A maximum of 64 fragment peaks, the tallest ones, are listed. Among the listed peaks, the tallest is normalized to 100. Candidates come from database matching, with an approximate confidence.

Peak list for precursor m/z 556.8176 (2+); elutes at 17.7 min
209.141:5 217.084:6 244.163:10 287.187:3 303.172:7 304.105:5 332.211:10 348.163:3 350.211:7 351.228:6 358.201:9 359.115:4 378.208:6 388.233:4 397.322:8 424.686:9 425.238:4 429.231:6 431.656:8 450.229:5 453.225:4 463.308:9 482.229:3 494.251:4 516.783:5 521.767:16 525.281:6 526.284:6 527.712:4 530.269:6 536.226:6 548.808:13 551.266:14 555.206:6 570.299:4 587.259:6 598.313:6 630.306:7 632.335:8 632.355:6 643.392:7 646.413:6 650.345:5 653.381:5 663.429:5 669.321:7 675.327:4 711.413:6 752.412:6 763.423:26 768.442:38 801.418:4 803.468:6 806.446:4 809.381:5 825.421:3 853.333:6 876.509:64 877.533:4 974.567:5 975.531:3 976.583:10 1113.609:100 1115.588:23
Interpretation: HVILVTDSTK
Chance of being right: 99%
Elemental formula: C49H85N13O16; Theoretical neutral mass: 1111.6237 Da; Intensity explained: 24%; Bond coverage: 5 of 9; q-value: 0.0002; Residues whose order the peaks leave open: H1-V2, D7-K10
Peaks accounted for: 209.141 a2+ | 332.211 b6++ | 450.229 y4+ | 463.308 b4+ | 551.266 y5+ | 632.335 y6-H2O+ | 650.345 y6+ | 663.429 b6+ | 763.423 y7+ | 876.509 y8+

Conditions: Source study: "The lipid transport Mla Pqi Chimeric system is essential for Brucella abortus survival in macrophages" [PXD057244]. The biological material was derived from Brucella abortus. The study characterises Mpc, a lipid transport complex with homology to the Mla and Pqi systems, in Brucella abortus, looking at its roles in envelope stress tolerance, macrophage survival and outer membrane vesicle lipid composition. This proteomics dataset is a Strep-tag pull-down of MpcA from a strain carrying chromosomal MpcA-StrepTag, used to identify its interaction partners. Experimental condition: material: cell lysate; extract: Strep-tag affinity pull-down of MpcA (MagStrep XT beads). Protein digestion was performed with trypsin. The instrument was timsTOF Pro.